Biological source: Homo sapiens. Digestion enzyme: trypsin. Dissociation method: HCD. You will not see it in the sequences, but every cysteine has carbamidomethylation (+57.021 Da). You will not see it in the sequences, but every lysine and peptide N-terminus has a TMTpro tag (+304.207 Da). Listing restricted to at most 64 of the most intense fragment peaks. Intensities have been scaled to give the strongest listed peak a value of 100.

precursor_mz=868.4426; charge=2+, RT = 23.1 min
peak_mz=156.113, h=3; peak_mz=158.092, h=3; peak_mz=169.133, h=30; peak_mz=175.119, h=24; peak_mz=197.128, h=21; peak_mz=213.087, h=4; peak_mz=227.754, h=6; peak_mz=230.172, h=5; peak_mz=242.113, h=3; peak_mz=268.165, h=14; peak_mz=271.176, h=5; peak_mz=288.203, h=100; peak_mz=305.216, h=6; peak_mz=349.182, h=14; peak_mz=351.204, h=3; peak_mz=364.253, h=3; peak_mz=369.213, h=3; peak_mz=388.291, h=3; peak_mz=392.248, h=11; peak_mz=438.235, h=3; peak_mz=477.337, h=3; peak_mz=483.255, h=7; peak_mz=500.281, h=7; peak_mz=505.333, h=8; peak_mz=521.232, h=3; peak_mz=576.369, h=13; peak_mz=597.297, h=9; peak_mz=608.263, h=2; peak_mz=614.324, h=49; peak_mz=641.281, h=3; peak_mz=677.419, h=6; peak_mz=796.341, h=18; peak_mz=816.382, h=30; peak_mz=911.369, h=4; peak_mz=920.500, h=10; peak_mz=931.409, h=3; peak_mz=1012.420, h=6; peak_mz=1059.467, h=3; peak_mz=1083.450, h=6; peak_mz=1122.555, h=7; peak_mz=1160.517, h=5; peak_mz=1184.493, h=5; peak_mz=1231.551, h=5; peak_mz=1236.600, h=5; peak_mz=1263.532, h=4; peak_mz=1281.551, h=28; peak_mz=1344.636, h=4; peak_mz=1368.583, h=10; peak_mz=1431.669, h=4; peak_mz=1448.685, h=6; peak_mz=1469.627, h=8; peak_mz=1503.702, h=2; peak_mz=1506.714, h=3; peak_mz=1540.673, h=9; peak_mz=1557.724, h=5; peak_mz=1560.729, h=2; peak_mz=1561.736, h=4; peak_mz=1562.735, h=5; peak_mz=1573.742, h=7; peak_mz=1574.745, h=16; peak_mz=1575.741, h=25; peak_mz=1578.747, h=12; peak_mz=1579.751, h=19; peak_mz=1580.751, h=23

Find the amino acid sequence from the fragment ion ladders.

A neutral mass of 1734.871 Da follows from the precursor at m/z 868.4426 with charge 2+.

y series read C-terminus first; origin at water plus a proton (19.018):
y1 175.119: +156.101 = R
y2 288.203: +113.084 = L/I
y4 500.281: +212.078 = a mass that would fit D + P
y5 614.324: +114.043 = N
y7 816.382: +202.058 = a mass that would fit A + M, or D + S
y8 931.409: +115.027 = D
y9 1059.467: +128.058 = Q
y10 1160.517: +101.050 = T
y11 1231.551: +71.034 = A
y12 1344.636: +113.085 = L/I
Final y -> MH+: 391.24 = S with the terminal +304.21

We read the b series from the N-terminus, starting from a proton (1.007):
b1 392.248: +391.241 = S with the terminal +304.21
b2 505.333: +113.085 = L/I
b3 576.369: +71.036 = A
b4 677.419: +101.050 = T
b6 920.500: +243.081 = a mass that would fit D + Q, or E + N, or G + W
b8 1122.555: +202.055 = a mass that would fit D + S
b9 1236.600: +114.045 = N
b11 1448.685: +212.085 = a mass that would fit D + P
Subtract the last b ion from the whole peptide (MH+, less water): 269.18 = a mass that would fit L/I + R

Together the steps give SLATQD<gap 202.055>N<gap 212.085>LR, with each open stretch written as its mass. Any L could be I.

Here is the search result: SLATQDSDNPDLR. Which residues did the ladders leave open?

202.055 Da is SD, whose residues add up to 202.059.
212.085 Da is PD, whose residues add up to 212.080.
Total: 1734.871 Da calculated, 1734.871 Da from the precursor.

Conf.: 99%
Fragment annotation: 158.092 [y1-NH3] | 175.119 [y1] | 213.087 [int PD] | 271.176 [y2-NH3] | 288.203 [y2] | 305.216 [whole tag] | 364.253 [a1] | 392.248 [b1] | 477.337 [a2] | 483.255 [y4-NH3] | 500.281 [y4] | 505.333 [b2] | 521.232 [y9-H2O^2+] | 576.369 [b3] | 597.297 [y5-NH3] | 614.324 [y5] | 677.419 [b4] | 816.382 [y7] | 920.500 [b6] | 931.409 [y8] | 1059.467 [y9] | 1122.555 [b8] | 1160.517 [y10] | 1231.551 [y11] | 1236.600 [b9] | 1344.636 [y12] | 1448.685 [b11]